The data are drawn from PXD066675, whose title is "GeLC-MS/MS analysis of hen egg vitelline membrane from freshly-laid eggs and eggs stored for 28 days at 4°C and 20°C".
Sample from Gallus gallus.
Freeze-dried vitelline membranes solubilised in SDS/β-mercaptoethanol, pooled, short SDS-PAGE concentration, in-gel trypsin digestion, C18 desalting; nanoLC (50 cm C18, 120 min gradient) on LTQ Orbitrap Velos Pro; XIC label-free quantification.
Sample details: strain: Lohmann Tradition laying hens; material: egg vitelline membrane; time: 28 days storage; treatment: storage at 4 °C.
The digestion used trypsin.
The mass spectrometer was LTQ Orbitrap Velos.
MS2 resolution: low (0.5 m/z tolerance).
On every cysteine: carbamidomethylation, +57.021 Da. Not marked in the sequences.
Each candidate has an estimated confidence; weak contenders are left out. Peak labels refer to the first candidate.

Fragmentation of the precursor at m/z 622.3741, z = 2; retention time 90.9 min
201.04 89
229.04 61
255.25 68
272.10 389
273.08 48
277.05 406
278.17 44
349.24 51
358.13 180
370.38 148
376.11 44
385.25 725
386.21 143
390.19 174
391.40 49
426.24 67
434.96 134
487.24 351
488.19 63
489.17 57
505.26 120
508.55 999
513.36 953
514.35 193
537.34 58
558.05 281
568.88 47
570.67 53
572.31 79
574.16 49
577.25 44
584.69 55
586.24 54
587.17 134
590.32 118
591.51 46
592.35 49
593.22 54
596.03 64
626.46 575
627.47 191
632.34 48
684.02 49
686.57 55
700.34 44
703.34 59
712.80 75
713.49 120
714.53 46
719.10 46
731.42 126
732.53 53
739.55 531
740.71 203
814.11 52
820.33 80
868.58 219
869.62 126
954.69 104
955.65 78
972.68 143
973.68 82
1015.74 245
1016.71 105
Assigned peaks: 272.10: y(2) +PR | 385.25: y(3) +I | 513.36: y(4) +K | 626.46: y(5) +L | 739.55: y(6) +L | 370.38: y(6)++ | 868.58: y(7) +E | 434.96: y(7)++ | 1015.74: y(8) +F | 508.55: y(8)++ | 558.05: y(9)++ +V | 229.04: b(2) +EV | 376.11: b(3) +F | 505.26: b(4) +E | 731.42: b(6) +LL | 972.68: b(8) +KI | 255.25: y(2)-NH3 | 358.13: b(3)-H2O | 487.24: b(4)-H2O | 713.49: b(6)-H2O | 954.69: b(8)-H2O | 201.04: a(2) | 590.32: a(5) | 386.21: y(3) iso1 | 514.35: y(4) iso1 | 627.47: y(5) iso1 | 714.53: b(6)-H2O iso1 | 732.53: b(6) iso1 | 740.71: y(6) iso1 | 869.62: y(7) iso1 | 973.68: b(8) iso1 | 1016.71: y(8) iso1
Possible peptides:
#1 EVFELLKIPR - secure, 99%
Mods: none
Theoretical neutral mass: 1242.7336 Da
Explained intensity: 77%
Bonds covered: 8 of 9
Order taken from the database: P9-R10